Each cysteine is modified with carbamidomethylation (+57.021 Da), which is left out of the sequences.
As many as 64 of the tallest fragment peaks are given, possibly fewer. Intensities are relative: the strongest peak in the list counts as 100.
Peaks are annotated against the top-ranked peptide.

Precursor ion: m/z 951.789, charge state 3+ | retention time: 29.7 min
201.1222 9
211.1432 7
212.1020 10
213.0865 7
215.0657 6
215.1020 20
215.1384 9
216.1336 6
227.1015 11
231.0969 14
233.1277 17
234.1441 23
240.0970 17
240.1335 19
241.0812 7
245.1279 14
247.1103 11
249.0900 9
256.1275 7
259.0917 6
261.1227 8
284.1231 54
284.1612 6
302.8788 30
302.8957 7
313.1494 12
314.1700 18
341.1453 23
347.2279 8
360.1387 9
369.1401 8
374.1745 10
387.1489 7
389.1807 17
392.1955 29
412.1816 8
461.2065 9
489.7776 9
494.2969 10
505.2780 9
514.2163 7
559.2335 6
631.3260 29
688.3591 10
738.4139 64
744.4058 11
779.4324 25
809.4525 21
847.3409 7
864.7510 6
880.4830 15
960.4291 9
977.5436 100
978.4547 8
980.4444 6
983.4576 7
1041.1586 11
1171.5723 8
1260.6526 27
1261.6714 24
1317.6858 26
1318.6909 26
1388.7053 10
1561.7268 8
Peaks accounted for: 234.1441: y2 | 347.2279: y3 | 494.2969: y4 | 738.4139: y6 | 809.4525: y7 | 880.4830: y8 | 977.5436: y9 | 1260.6526: y12 | 1317.6858: y13 | 1388.7053: y14 | 215.1020: b2 | 314.1700: b3 | 461.2065: b4 | 978.4547: b9 | 216.1336: y2-H2O | 847.3409: b8-H2O | 960.4291: b9-H2O | 212.1020: int. GPG | 240.1335: int. PAA | 284.1231: int. PGE | 341.1453: int. GPGE | 360.1387: int. TEE | 369.1401: int. EEQ-H2O | 387.1489: int. EEQ | 392.1955: int. PFF | 505.2780: int. PFFI | 631.3260: int. PAAPFF | 1318.6909: y13 13C
Proposed peptides:
1) DVVM[+15.9949]TDTSITEEQAGPGEPAAPFFISK (99%)
Modified residues: oxidation on M4; Chemical formula: C125H193N29O45S; Calculated mass: 2852.3426 Da; Matched intensity: 61%; Cleavages seen: 14 of 26; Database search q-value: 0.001; Source protein: Titin (Ttn, A2ASS6); Residues: 1063-1089; Organism: Mus musculus; Stretches of unproven order: D1-V2, T5-I9, T10-Q13, P16-E18, P22-F23, S26-K27

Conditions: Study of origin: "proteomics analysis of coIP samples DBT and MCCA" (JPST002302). Material from Mus musculus was analysed. Sample details: genotype: wild type; treatment: anti-MCCA antibody pull-down. Enzyme: trypsin. The measurements used Q Exactive as the mass spectrometer and HCD for fragmentation.